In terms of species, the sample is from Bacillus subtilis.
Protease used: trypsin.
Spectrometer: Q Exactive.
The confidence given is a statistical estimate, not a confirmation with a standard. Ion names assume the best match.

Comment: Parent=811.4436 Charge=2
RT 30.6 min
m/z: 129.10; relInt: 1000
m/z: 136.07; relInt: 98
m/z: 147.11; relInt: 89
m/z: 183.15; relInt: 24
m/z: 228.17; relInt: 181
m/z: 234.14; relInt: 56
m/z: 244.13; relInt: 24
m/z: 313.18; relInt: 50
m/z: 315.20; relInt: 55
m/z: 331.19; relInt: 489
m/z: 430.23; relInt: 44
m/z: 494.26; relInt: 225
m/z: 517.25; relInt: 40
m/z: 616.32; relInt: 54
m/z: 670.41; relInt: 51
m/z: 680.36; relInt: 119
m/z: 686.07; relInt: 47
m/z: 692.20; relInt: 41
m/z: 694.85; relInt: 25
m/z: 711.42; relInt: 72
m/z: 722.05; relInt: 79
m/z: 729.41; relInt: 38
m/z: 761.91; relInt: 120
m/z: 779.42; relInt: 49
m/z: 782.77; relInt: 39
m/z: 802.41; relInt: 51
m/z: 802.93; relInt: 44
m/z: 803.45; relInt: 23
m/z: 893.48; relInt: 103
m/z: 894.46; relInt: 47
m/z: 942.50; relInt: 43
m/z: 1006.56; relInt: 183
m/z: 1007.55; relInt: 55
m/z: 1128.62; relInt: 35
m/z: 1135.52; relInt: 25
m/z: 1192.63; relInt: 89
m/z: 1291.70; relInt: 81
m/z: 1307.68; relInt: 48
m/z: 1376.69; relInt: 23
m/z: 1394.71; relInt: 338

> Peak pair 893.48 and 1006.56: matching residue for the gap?
The observed gap, 113.08, agrees with the residue mass of leucine or isoleucine (L/I), 113.08.

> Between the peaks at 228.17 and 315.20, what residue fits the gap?
Spacing 87.03 -> serine (S), residue mass 87.03.

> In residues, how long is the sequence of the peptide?
Peptide length = 15 residues.

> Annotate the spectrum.
147.11 is y1 +K; 234.14 is y2 +S; 331.19 is y3 +P; 494.26 is y4 +Y; 680.36 is y6 +SV; 779.42 is y7 +V; 893.48 is y8 +N; 1006.56 is y9 +L; 1307.68 is y12 +DSV; 1394.71 is y13 +S; 761.91 is y14++ +K; 228.17 is b2 +VK; 315.20 is b3 +S; 430.23 is b4 +D; 517.25 is b5 +S; 616.32 is b6 +V; 729.41 is b7 +L; 1128.62 is b11; 1291.70 is b12 +Y; 129.10 is y1-H2O; 313.18 is y3-H2O; 1376.69 is y13-H2O; 802.93 is prec-NH3++; 136.07 is immonium Y

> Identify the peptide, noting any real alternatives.
VKSDSVLNVSVYPSK
Certainty: 0.99
Other contenders: n/a

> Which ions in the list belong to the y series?
y1, y2, y3, y4, y6, y7, y8, y9, y12, y13 and y14.